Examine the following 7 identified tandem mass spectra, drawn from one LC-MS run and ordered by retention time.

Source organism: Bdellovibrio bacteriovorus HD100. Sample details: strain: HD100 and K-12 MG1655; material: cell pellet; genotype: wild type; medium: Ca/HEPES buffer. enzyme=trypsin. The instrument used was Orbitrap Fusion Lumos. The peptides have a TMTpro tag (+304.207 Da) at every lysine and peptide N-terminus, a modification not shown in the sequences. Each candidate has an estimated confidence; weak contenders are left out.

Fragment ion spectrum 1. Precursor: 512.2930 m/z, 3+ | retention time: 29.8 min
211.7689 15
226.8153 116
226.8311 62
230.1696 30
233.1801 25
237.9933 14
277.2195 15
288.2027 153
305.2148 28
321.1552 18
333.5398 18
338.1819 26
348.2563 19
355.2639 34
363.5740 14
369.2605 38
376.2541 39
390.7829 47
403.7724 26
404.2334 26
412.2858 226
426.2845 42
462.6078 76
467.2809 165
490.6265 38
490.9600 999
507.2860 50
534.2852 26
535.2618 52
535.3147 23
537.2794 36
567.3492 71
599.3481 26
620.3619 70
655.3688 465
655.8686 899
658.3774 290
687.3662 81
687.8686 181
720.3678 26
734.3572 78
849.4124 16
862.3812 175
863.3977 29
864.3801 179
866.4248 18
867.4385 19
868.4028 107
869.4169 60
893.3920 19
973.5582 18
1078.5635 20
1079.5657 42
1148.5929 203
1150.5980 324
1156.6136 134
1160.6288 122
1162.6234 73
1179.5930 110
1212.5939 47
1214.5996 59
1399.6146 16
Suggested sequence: KNM[Oxidation]AQYR
Match confidence: 0.90
Formula: C54[13C]14H113N15[15N]4O18S; Share of listed intensity explained: 20%; Precursor neutral mass: 1533.857 Da
Assigned peaks: 338.1819 y2+ | 537.2794 y4+ | 369.2605 b1++ | 426.2845 b2++ | 535.3147 b4++ | 599.3481 b5++ | 321.1552 y2-NH3+ | 734.3572 y6-CH4SO+ | 490.9600 precursor-CH4SO+++ | 305.2148 intact tag

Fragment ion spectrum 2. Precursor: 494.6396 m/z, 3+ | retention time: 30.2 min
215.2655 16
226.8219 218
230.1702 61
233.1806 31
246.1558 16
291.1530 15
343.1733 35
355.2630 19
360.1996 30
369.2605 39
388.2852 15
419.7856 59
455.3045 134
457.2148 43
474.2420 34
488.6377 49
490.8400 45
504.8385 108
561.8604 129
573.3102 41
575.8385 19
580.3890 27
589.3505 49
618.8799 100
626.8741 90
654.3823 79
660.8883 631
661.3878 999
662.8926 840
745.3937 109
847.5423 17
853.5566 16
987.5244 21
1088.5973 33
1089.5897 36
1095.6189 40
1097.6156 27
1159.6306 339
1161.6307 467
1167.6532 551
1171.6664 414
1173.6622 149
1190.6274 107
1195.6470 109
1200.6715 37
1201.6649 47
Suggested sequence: KTAVNNAR
Match confidence: 0.90
Formula: C51[13C]14H114N16[15N]4O18; Share of listed intensity explained: 14%; Precursor neutral mass: 1480.897 Da
Assigned peaks: 246.1558 y2+ | 360.1996 y3+ | 474.2420 y4+ | 573.3102 y5+ | 745.3937 y7+ | 369.2605 b1++ | 419.7856 b2++ | 455.3045 b3++ | 504.8385 b4++ | 561.8604 b5++ | 618.8799 b6++ | 343.1733 y3-NH3+ | 457.2148 y4-NH3+ | 488.6377 precursor-H2O+++

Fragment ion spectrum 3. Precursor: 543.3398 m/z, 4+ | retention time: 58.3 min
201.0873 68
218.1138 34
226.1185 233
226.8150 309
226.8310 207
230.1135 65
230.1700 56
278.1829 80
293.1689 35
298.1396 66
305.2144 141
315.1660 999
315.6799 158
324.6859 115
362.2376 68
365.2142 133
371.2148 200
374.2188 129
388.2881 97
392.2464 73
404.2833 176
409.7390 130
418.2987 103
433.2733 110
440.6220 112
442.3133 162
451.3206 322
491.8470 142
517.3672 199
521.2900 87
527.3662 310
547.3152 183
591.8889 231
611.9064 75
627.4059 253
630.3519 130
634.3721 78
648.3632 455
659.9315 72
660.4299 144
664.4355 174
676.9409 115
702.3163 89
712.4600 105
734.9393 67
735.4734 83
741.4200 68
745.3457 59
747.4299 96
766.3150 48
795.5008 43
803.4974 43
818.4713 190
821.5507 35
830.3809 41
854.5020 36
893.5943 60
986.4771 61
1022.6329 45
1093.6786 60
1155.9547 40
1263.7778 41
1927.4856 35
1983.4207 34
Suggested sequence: GANTVAVAEAVKK
Match confidence: 0.99
Formula: C78[13C]21H171N19[15N]6O27; Share of listed intensity explained: 48%; Precursor neutral mass: 2169.330 Da
Assigned peaks: 451.3206 y1+ | 442.3133 y2++ | 491.8470 y3++ | 527.3662 y4++ | 591.8889 y5++ | 627.4059 y6++ | 676.9409 y7++ | 712.4600 y8++ | 362.2376 b1+ | 433.2733 b2+ | 547.3152 b3+ | 648.3632 b4+ | 747.4299 b5+ | 818.4713 b6+ | 630.3519 b4-H2O+ | 315.1660 internal NTV | 305.2144 intact tag

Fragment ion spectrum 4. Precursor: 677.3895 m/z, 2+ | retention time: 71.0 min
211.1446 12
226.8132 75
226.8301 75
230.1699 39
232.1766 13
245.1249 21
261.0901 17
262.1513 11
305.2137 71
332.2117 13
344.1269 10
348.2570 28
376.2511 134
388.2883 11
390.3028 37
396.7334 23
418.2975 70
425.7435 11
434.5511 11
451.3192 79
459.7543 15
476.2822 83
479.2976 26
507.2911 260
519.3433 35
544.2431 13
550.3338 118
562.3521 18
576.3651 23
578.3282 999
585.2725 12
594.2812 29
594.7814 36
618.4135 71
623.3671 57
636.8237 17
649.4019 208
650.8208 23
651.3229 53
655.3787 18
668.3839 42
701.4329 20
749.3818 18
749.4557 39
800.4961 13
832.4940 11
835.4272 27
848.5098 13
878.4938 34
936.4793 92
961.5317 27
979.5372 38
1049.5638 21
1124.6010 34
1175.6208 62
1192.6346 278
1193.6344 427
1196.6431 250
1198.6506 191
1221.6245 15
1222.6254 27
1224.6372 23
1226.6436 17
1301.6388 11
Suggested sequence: ITVMETLSR
Match confidence: 0.90
Formula: C52[13C]7H105N13[15N]2O18S; Share of listed intensity explained: 15%; Precursor neutral mass: 1352.764 Da
Assigned peaks: 262.1513 y2+ | 476.2822 y4+ | 835.4272 y7+ | 936.4793 y8+ | 418.2975 b1+ | 519.3433 b2+ | 618.4135 b3+ | 749.4557 b4+ | 878.4938 b5+ | 979.5372 b6+ | 245.1249 y2-NH3+ | 961.5317 b6-H2O+ | 390.3028 a1+ | 668.3839 precursor-H2O++ | 305.2137 intact tag

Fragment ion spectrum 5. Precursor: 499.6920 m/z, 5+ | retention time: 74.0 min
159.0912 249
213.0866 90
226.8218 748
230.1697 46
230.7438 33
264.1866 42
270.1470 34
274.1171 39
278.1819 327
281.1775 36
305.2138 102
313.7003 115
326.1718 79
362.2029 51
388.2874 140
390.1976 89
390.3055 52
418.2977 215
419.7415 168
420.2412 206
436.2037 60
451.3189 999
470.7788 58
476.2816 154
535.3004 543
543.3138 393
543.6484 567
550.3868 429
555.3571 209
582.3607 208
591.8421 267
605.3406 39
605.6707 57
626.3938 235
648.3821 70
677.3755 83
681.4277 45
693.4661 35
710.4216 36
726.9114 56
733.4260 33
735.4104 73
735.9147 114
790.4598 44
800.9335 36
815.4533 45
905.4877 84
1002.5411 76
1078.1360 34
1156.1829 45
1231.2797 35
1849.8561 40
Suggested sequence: IHAPDLEKDWMVK
Match confidence: 0.99
Formula: C96[13C]21H187N21[15N]6O29S; Share of listed intensity explained: 59%; Precursor neutral mass: 2493.424 Da
Assigned peaks: 451.3189 y1+ | 550.3868 y2+ | 681.4277 y3+ | 418.2977 b1+ | 555.3571 b2+ | 278.1819 b2++ | 626.3938 b3+ | 313.7003 b3++ | 419.7415 b5++ | 476.2816 b6++ | 543.3138 b9+++ | 605.3406 b10+++ | 390.3055 a1+ | 213.0866 internal PD | 326.1718 internal PDL | 677.3755 internal EKD | 790.4598 internal DLEK | 1002.5411 internal PDLEKD | 159.0912 W immonium | 305.2138 intact tag | 543.6484 b9+++ isotope | 605.6707 b10+++ isotope

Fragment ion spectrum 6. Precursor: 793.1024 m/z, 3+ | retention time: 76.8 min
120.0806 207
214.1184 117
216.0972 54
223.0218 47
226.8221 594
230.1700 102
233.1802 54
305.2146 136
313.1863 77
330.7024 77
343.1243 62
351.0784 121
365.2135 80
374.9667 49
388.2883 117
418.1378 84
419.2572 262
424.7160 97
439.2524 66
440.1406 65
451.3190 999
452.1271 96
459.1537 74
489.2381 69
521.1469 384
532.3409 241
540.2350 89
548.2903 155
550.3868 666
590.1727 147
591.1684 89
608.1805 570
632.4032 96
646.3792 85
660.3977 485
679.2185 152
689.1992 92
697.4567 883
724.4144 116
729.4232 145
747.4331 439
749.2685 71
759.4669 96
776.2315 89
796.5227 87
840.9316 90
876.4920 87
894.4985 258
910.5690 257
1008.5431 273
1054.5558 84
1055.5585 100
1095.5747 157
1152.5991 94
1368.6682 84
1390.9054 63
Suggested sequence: NIQSFNSGDTVNVFVK
Match confidence: 0.99
Formula: C94[13C]14H171N23[15N]4O32; Share of listed intensity explained: 59%; Precursor neutral mass: 2376.285 Da
Assigned peaks: 451.3190 y1+ | 550.3868 y2+ | 697.4567 y3+ | 796.5227 y4+ | 910.5690 y5+ | 419.2572 b1+ | 532.3409 b2+ | 660.3977 b3+ | 747.4331 b4+ | 894.4985 b5+ | 1008.5431 b6+ | 1095.5747 b7+ | 1152.5991 b8+ | 1368.6682 b10+ | 729.4232 b4-H2O+ | 876.4920 b5-H2O+ | 632.4032 a3+ | 214.1184 internal VN | 216.0972 internal QS | 313.1863 internal VNV | 120.0806 F immonium | 305.2146 intact tag

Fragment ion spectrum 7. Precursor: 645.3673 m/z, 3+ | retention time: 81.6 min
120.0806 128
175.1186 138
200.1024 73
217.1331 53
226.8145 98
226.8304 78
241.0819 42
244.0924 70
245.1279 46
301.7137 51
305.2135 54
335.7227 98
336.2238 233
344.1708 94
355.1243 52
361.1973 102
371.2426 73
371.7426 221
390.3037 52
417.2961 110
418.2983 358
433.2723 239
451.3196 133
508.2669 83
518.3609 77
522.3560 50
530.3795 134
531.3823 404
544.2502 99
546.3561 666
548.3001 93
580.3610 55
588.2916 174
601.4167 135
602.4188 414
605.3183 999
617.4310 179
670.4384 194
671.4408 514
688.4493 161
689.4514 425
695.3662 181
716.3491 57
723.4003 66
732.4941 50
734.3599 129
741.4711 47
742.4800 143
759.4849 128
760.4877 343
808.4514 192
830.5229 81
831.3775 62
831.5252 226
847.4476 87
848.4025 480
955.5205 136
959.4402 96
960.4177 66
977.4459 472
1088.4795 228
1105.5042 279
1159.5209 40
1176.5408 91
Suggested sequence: NEFIFIATNEK
Match confidence: 0.90
Formula: C77[13C]14H142N16[15N]4O25; Share of listed intensity explained: 9%; Precursor neutral mass: 1933.080 Da
Assigned peaks: 451.3196 y1+ | 580.3610 y2+ | 548.3001 b2+ | 695.3662 b3+ | 808.4514 b4+ | 955.5205 b5+ | 120.0806 F immonium | 305.2135 intact tag
Apparently also in the isolation window: LLASAAQENEPFWR/3 at m/z 646.01, with 175.1186 y1+ | 361.1973 y2+ | 508.2669 y3+ | 531.3823 b2+ | 602.4188 b3+ | 605.3183 y4+ | 689.4514 b4+ | 734.3599 y5+ | 760.4877 b5+ | 831.5252 b6+ | 848.4025 y6+ | 977.4459 y7+ | 1105.5042 y8+ | 1176.5408 y9+